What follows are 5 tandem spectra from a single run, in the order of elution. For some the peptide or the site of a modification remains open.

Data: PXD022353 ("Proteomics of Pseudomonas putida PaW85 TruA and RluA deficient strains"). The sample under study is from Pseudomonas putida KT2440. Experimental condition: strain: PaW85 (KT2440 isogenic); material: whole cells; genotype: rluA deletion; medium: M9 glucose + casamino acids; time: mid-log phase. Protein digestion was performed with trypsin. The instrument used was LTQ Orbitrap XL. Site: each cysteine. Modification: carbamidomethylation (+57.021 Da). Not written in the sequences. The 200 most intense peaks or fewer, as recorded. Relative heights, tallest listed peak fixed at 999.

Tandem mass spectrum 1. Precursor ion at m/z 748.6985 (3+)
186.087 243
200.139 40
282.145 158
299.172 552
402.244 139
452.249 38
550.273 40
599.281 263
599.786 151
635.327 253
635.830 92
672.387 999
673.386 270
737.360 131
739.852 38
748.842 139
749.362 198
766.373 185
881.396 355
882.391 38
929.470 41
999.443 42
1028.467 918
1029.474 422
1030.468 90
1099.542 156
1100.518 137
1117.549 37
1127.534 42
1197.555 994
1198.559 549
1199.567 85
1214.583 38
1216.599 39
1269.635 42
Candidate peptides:
  VRVVSMPCTSVFDAQDAAYK, probability 90%
Fragment matches: 452.249 (y4); 766.373 (y7); 881.396 (y8); 1028.467 (y9); 1127.534 (y10); 1214.583 (y11); 672.387 (b6); 929.470 (b8); 1117.549 (b10); 739.852 (b13++); 1197.555 (y11-NH3); 599.281 (y11-NH3++); 1099.542 (b10-H2O); 1100.518 (b10-NH3); 550.273 (b10-H2O++); 599.786 (y11-NH3++ 13C); 673.386 (b6 13C); 1029.474 (y9 13C); 1198.559 (y11-NH3 13C); 1199.567 (y11-NH3 13C2)

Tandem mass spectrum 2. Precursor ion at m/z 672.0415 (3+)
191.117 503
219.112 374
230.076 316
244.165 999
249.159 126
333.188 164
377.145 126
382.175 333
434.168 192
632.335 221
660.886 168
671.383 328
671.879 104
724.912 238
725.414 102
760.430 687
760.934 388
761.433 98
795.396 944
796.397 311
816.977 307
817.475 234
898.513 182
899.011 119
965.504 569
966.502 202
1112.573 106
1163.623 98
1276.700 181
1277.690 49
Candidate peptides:
  AFYLAQSGRPGPVVVDIPK, probability 90%
Fragment matches: 244.165 (y2); 660.886 (y13++); 724.912 (y14++); 760.430 (y15++); 816.977 (y16++); 898.513 (y17++); 219.112 (b2); 382.175 (b3); 191.117 (a2); 725.414 (y14++ 13C); 760.934 (y15++ 13C); 761.433 (y15++ 13C2); 817.475 (y16++ 13C); 899.011 (y17++ 13C)

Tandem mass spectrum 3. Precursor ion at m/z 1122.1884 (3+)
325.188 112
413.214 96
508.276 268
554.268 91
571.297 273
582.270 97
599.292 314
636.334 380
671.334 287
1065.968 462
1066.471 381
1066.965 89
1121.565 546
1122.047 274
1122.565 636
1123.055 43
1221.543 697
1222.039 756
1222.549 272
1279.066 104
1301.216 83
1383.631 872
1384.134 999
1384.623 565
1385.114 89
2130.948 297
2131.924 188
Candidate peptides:
  IANNWPLNPVDPSSMYGGTDKGYTDYPTYK, probability 60%
Fragment matches: 508.276 (y4); 671.334 (y5); 1065.968 (y19++); 1221.543 (y22++); 1383.631 (y25++); 413.214 (b4); 599.292 (b5); 582.270 (b5-NH3); 571.297 (a5); 325.188 (int(PLN)); 636.334 (int(PLNPVD)); 1066.471 (y19++ 13C); 1066.965 (y19++ 13C2); 1222.039 (y22++ 13C); 1222.549 (y22++ 13C2); 1384.134 (y25++ 13C)

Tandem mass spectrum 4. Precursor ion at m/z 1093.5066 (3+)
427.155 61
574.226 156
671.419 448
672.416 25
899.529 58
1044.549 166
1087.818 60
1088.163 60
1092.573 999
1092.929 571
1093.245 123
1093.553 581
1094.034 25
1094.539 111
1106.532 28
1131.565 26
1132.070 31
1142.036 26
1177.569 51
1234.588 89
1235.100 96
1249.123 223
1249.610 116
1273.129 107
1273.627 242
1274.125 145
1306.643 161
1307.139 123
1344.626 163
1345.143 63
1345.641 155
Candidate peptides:
  QGSGNFGYNAATGEYGDMIEM(ox)GILDPAKVTR, probability 35%
  QGSGNFGYNAATGEYGDM(ox)IEMGILDPAKVTR, probability 20%
The doubt is over which residue is modified.
Fragment matches for the leading candidate: 671.419 (y6); 899.529 (y8); 1106.532 (y20++); 1177.569 (y22++); 1234.588 (y23++); 1344.626 (y25++); 427.155 (b5-NH3); 574.226 (b6-NH3); 672.416 (y6 13C); 1235.100 (y23++ 13C)

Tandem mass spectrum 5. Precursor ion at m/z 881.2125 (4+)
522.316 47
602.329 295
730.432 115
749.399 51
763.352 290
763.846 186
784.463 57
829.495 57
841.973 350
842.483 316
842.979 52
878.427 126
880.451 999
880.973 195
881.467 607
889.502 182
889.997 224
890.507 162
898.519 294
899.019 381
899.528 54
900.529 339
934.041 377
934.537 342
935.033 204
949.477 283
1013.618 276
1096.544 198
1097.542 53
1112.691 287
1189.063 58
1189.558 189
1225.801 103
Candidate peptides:
  IQAEHGIETFESNAQAIDGADVIVLAVKPQVMK, probability 90%
Fragment matches: 602.329 (y5); 730.432 (y6); 829.495 (y7); 900.529 (y8); 1013.618 (y9); 1112.691 (y10); 784.463 (y15++); 841.973 (y16++); 898.519 (y17++); 934.041 (y18++); 749.399 (b7); 878.427 (b8); 889.502 (y17-H2O++); 889.997 (y17-NH3++); 890.507 (y17-NH3++ 13C); 899.019 (y17++ 13C); 899.528 (y17++ 13C2); 934.537 (y18++ 13C); 935.033 (y18++ 13C2)